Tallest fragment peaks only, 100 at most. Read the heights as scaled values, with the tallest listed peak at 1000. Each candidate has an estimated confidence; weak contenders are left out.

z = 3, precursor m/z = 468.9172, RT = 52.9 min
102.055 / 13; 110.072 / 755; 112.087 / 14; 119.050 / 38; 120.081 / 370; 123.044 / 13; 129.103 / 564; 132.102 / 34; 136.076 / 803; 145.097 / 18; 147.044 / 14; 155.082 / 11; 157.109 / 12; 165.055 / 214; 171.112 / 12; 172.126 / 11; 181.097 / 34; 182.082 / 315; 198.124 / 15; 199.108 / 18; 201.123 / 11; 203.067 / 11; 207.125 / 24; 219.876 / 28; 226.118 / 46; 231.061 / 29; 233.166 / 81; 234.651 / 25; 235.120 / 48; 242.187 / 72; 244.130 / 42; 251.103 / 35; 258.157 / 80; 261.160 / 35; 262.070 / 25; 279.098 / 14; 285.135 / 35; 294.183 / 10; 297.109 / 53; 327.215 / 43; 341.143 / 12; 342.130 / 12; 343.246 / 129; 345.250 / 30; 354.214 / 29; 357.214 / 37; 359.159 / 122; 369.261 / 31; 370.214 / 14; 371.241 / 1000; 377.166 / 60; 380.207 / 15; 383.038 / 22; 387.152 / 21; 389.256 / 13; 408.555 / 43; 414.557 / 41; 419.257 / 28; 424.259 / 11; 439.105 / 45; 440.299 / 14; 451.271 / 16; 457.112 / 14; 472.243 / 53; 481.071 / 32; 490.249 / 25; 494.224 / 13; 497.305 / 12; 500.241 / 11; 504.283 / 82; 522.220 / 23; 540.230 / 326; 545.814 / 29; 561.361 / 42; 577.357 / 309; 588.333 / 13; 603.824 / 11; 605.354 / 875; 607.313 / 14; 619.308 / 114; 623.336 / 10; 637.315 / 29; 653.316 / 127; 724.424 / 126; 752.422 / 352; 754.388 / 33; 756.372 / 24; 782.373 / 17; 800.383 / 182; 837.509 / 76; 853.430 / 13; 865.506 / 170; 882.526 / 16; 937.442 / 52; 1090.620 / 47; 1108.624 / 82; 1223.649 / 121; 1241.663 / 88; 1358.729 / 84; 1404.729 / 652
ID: RTLPHFIKDDY [near certain, 99%]
PTMs: none
Formula: C65H97N17O18
Calculated monoisotopic mass: 1403.7197 Da
Error: +7.1 ppm
Matched intensity: 78%
Bonds covered: 9 of 10
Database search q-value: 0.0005
From protein: DNA-directed RNA polymerase II subunit RPB1 (POLR2A, P24928)
Position in protein: 805-815
Neutral mass: 1403.730 Da
Residues the ladder does not order: R1-T2
Ion assignments:
182.082	y1
297.109	y2
540.230	y4
653.316	y5
800.383	y6
937.442	y7
258.157	b2
371.241	b3
234.651	b4^2+
605.354	b5
752.422	b6
865.506	b7
497.305	b8^2+
1108.624	b9
1223.649	b10
279.098	y2-18
522.220	y4-18
782.373	y6-18
354.214	b3-17
451.271	b4-17
588.333	b5-17
1090.620	b9-18
545.814	b9-18^2+
603.824	b10-17^2+
343.246	a3
577.357	a5
724.424	a6
837.509	a7
1404.729	precursor
203.067	internal DD-28
207.125	internal PH-28
231.061	internal DD
233.166	internal FI-28
235.120	internal PH
242.187	internal IK
244.130	internal KD
261.160	internal FI
285.135	internal HF
357.214	internal IKD
359.159	internal KDD
389.256	internal FIK
472.243	internal IKDD
504.283	internal FIKD
110.072	imm(H)
112.087	imm(R-17)
120.081	imm(F)
136.076	imm(Y)

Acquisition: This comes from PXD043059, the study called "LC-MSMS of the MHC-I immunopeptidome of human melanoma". Species sampled: Homo sapiens. Protease digestion: not performed. These spectra were measured on orbitrap.